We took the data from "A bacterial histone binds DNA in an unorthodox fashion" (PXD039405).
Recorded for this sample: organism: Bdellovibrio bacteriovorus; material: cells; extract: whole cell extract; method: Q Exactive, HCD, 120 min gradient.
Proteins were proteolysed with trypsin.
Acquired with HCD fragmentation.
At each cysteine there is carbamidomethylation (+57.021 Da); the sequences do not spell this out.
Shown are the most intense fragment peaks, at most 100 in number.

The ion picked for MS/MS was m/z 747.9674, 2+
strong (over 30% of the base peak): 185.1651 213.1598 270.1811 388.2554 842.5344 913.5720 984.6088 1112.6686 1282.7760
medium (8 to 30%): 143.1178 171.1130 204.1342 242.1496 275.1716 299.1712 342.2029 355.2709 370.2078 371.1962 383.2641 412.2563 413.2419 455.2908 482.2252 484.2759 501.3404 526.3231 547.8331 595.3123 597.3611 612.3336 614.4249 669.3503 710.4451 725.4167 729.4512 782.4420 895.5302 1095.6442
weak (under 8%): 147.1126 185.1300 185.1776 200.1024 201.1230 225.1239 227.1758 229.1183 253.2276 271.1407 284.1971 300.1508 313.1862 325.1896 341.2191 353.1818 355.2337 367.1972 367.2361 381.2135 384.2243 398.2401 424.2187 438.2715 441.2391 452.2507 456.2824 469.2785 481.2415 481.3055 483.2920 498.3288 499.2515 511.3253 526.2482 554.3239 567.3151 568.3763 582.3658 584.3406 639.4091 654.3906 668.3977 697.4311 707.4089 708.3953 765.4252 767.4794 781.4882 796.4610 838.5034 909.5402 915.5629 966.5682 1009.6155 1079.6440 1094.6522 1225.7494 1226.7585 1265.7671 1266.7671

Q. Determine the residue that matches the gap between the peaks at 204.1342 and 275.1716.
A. Gap 71.0374: alanine (A), residue mass 71.0371.

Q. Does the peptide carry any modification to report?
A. None.

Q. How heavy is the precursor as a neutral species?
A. 1493.920 Da, from (m/z − 1.00728) × 2.

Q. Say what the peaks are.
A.
143.1178 internal IG-CO
147.1126 y1
171.1130 internal IG
185.1300 internal AL
185.1651 a2
200.1024 internal QA
201.1230 internal LD-CO
204.1342 y2
213.1598 b2
227.1758 internal II
229.1183 internal LD
242.1496 internal LQ
270.1811 b3
271.1407 internal QAA
275.1716 y3
284.1971 internal IGL
299.1712 internal GLQ
313.1862 internal LQA
342.2029 internal LDI
355.2337 internal ILAG
355.2709 a4
370.2078 internal GLQA
383.2641 b4
384.2243 internal LQAA
388.2554 y4
412.2563 internal IGLQ
413.2419 internal ALDI
501.3404 y5
511.3253 b5
547.8331 y11-H2O^2+
582.3658 b6
614.4249 y6
729.4512 y7
842.5344 y8
913.5720 y9
984.6088 y10
1094.6522 y11-H2O
1095.6442 y11-NH3
1112.6686 y11
1225.7494 y12
1226.7585 y12 M+1
1282.7760 y13

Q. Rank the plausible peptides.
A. VIGLQAALDIILAGK
Confidence in the match: firm

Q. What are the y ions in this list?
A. y1, y2, y3, y4, y5, y6, y7, y8, y9, y10, y11, y12 and y13.